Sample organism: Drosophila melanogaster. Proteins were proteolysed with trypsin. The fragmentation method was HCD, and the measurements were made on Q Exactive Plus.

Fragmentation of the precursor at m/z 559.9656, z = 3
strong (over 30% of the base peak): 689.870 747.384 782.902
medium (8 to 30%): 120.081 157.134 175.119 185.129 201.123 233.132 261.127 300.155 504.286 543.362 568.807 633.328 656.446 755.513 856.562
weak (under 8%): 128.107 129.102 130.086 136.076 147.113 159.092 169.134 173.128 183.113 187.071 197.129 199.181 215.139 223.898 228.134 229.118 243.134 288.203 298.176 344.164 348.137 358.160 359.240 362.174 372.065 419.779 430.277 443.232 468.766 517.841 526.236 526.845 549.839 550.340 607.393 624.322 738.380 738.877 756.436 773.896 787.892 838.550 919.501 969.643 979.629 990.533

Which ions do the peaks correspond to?
136.076 [imm. Y] | 157.134 [a2] | 175.119 [y1] | 185.129 [b2] | 187.071 [int(AD)] | 201.123 [int(DL-28)] | 215.139 [int(LE-28)] | 229.118 [int(DL)] | 243.134 [int(LE)] | 300.155 [b3] | 358.160 [int(DLE)] | 468.766 [y7^2] | 504.286 [y8^2] | 568.807 [y9^2] | 624.322 [y10-18^2] | 633.328 [y10^2] | 689.870 [y11^2] | 738.380 [y12-18^2] | 738.877 [y12-17^2] | 747.384 [y12^2] | 756.436 [y6-17] | 773.896 [y13-18^2] | 782.902 [y13^2] | 919.501 [y7-17] | 990.533 [y8-17]

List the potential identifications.
LADLEEAYSELLRR [99%]
Likely co-fragmented peptide: M(ox)LTVLLAALR (2+, m/z 558.84): 261.127 [b2] | 288.203 [y2] | 359.240 [y3] | 362.174 [b3] | 430.277 [y4] | 543.362 [y5] | 656.446 [y6] | 755.513 [y7] | 856.562 [y8] | 969.643 [y9]